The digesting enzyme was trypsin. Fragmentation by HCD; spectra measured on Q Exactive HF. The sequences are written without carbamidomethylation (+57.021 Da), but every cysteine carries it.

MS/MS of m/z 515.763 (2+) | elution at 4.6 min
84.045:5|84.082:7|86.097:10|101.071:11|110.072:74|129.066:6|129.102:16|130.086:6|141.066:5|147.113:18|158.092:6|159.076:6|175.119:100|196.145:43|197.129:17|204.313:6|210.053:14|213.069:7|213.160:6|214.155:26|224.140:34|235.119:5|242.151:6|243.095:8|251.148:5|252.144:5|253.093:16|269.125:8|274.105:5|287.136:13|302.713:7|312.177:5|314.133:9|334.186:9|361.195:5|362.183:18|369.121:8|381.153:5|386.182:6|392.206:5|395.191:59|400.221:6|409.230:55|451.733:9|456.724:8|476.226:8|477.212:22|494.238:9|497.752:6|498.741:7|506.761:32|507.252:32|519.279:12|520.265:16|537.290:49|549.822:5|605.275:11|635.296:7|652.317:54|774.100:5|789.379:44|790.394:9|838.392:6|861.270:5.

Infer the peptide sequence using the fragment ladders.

Precursor record: m/z 515.763 | charge 2+ | neutral mass 1029.511 Da.

y ions: C-terminus first, starting mass water plus a proton (19.018):
y1 175.119: +156.101 = R
y2 312.177: +137.058 = H
y3 409.230: +97.053 = P
y4 537.290: +128.060 = Q
y5 652.317: +115.027 = D
y6 789.379: +137.062 = H
Step from the final y ion to the whole peptide (MH+): 241.14 = a gap consistent with L/I + Q

The b series goes from the N-terminus, and its starting value is a proton (1.007):
b2 242.151: +241.144 = a gap consistent with L/I + Q
b4 494.238: +252.087 = a gap consistent with D + H

The steps fix <gap 241.144>HDQPHR, where a mass stands for residues that they leave open.

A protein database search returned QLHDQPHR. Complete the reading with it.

241.144 Da is QL, whose residues add up to 241.143.
The whole peptide comes to 1029.510 Da, against 1029.511 measured.

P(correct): 0.99
Interpreted peaks: y1 (175.119), H immonium (110.072), y6^2 (395.191), y3 (409.230), y5 (652.317), y4 (537.290), y6 (789.379), b2-18 (224.140), prec-18^2 (506.761), prec-17^2 (507.252), a2 (214.155), b4-17 (477.212), b3-17 (362.183), y4-17 (520.265), HD internal (253.093), y4-18 (519.279), b5-17 (605.275), a1 (101.071), L/I immonium (86.097), y7^2 (451.733), b4 (494.238), b4-18 (476.226), y5-17 (635.296), y6-18^2 (386.182), b7-18 (838.392), y1-17 (158.092), b2 (242.151), Q-17 immonium (84.045), PH internal (235.119), b3-18 (361.195), LH internal (251.148), y3-17 (392.206), HDQ internal (381.153), y2 (312.177)